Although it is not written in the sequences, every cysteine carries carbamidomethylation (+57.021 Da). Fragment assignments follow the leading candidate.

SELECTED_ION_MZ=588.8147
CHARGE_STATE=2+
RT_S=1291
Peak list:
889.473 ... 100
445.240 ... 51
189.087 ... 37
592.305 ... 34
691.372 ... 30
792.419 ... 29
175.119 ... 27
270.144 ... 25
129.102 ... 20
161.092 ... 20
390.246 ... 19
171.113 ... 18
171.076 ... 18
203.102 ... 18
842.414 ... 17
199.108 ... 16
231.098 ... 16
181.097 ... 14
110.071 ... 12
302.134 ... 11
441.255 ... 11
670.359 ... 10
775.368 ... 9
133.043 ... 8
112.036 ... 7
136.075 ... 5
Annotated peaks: y1 +R at 175.119, y3 +SK at 390.246, y5 +SD at 592.305, y6 +V at 691.372, y7 +T at 792.419, y8 +P at 889.473, y8²⁺ at 445.240, b2 +TS at 189.087, b2-H2O at 171.076, b3-H2O at 270.144, a2 at 161.092, int(PT-CO) at 171.113, int(PT-H2O) at 181.097, int(PT) at 199.108, int(VSD) at 302.134
Proposed sequence: TSVPTVSDSKR (confidence 99%)
Mods: none | Calculated mass: 1175.6146 Da | Precursor mass error: +0.2 ppm | Bond coverage: 7 of 10 | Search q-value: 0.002 | Protein match: Protein Thf1 (thf1, Q31MY4) | Position in protein: 2-12 | Observed mass: 1175.615 Da

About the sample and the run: Taxon: Synechococcus elongatus PCC 7942 = FACHB-805. Experimental condition: strain: PCC 7942; material: isolated thylakoid membranes; genotype: wild type; medium: BG11; treatment: growth light (40 µmol photons m-2 s-1); time: 14 days. Digestion enzyme: trypsin. Measured on Q Exactive.